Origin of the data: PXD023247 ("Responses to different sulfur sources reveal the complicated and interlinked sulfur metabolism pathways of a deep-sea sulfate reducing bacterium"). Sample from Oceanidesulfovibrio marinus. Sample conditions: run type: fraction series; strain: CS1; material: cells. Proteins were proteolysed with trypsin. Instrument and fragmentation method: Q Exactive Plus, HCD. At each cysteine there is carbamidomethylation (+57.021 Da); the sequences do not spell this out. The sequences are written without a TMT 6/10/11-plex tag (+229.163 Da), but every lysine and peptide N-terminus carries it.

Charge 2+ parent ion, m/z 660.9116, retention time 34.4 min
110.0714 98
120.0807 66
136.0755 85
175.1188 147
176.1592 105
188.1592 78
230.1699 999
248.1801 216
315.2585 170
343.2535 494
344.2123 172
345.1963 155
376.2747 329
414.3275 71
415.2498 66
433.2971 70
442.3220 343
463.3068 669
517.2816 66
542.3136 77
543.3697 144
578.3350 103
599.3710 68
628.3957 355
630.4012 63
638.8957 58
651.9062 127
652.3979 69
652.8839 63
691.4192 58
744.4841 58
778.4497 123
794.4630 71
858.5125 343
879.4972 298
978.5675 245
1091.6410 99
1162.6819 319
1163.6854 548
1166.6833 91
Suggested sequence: LVTSLDSK
Probability: 0.99
Lower-ranked matches: nothing close
Molecular formula: C53[13C]8H107N11[15N]2O18 | Calculated mass: 1319.8066 Da | Precursor error: +1.5 ppm | Share of listed intensity explained: 60% | Bond coverage: 7 of 7 | Stretches of unproven order: none
Interpreted peaks:
m/z 230.1699: tag ion
m/z 463.3068: y(2)
m/z 343.2535: b(1)
m/z 442.3220: b(2)
m/z 858.5125: b(6)
m/z 376.2747: y(1)
m/z 879.4972: y(6)
m/z 978.5675: y(7)
m/z 315.2585: a(1)
m/z 543.3697: b(3)
m/z 651.9062: prec-H2O^2+
m/z 778.4497: y(5)
m/z 578.3350: y(3)
m/z 414.3275: a(2)
m/z 652.3979: prec-NH3^2+
m/z 630.4012: b(4)
m/z 691.4192: y(4)